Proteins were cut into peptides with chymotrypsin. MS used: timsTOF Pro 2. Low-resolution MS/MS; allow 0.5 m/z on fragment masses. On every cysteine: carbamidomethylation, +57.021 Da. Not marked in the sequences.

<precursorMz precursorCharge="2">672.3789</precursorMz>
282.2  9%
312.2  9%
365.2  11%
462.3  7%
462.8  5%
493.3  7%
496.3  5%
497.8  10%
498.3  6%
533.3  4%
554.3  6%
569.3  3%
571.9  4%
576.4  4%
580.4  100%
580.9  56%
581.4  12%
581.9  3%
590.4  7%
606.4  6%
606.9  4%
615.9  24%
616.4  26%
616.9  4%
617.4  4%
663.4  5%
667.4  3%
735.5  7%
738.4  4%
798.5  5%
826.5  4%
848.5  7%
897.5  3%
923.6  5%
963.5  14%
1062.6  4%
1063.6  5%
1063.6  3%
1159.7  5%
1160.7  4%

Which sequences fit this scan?
1. (ac)-AAPVDLELKKAF - very high

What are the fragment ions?
b3 at 282.2; y3 at 365.2; y4 at 493.3; b5 at 496.3; y10^2 at 580.4; y5 at 606.4; y11^2 at 615.9; parent-H2O^2 at 663.4; y6 at 735.5; b7 at 738.4; y7 at 848.5; y8 at 963.5; y9 at 1062.6; y10 at 1159.7